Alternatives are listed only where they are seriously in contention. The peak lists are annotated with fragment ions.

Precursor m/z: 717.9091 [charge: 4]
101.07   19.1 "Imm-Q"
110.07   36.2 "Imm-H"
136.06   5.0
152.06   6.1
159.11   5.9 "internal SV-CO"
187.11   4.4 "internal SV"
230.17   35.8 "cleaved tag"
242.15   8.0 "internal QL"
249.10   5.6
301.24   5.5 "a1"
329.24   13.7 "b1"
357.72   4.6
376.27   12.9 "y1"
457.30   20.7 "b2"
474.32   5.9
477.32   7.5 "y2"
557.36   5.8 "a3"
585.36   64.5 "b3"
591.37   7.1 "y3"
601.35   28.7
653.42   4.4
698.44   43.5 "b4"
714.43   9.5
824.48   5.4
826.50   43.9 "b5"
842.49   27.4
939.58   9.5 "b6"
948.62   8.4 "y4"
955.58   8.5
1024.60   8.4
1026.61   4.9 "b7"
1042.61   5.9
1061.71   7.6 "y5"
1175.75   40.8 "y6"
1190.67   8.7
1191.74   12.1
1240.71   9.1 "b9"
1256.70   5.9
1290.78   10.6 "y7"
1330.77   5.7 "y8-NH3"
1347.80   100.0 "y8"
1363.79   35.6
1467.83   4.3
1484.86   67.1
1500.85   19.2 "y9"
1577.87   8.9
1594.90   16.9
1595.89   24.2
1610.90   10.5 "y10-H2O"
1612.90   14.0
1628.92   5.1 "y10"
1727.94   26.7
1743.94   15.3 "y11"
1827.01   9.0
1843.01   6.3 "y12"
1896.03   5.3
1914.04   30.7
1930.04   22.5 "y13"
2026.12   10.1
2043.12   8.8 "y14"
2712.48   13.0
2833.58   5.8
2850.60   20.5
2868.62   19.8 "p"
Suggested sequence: [TMT6plex]-VQQLQISVDQH[Oxidation]GDNLK[TMT6plex]NTK[TMT6plex], probability 35%; something unlisted, probability 65%

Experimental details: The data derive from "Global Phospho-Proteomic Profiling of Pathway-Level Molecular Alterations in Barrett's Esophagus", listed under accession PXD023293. The sample is from Homo sapiens. Sample details: material: esophageal biopsy; multiplexed: Barrett's esophagus, paired adjacent normal and non-Barrett's control biopsies. The protease here was trypsin. Mass spectrometer: Q Exactive HF-X. Multiply charged fragments may be listed at their singly charged m/z, since the data were charge-deconvoluted.